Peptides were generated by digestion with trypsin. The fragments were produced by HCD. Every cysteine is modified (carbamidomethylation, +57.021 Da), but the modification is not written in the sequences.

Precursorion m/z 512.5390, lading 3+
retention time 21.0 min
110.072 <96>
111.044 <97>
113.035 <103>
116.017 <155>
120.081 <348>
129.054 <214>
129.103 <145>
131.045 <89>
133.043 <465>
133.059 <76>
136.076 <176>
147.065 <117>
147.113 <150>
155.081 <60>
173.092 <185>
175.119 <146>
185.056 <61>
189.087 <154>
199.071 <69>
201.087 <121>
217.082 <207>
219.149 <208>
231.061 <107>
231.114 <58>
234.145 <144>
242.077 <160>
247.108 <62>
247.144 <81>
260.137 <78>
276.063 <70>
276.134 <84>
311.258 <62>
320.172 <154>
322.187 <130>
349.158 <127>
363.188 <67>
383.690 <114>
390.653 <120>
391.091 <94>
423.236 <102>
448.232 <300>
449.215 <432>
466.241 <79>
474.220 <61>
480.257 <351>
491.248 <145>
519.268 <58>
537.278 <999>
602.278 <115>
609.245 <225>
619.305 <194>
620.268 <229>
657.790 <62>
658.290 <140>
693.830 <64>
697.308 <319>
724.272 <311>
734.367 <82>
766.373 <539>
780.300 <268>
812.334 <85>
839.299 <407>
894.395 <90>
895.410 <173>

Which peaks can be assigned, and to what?
175.119 y_1+ +R; 322.187 y_2+ +F; 423.236 y_3+ +T; 480.257 y_4+ +G; 537.278 y_5+ +G; 697.308 y_6+ +C; 349.158 y_6++; 812.334 y_7+ +D; 320.172 b_2+ +RY; 449.215 b_3+ +E; 609.245 b_4+ +C; 724.272 b_5+ +D; 839.299 b_6+ +D; 519.268 y_5-H2O+; 260.137 y_5-H2O++; 231.061 int. DD; 276.063 int. CD; 391.091 int. CDD; 120.081 Imm-F; 133.043 Imm-C(cam); 136.076 Imm-Y

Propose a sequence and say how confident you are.
RYECDDCGGTFR - 99%

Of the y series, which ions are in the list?
y1, y2, y3, y4, y5, y6 and y7.

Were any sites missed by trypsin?
Cleavage did not occur after R1; the total is 1.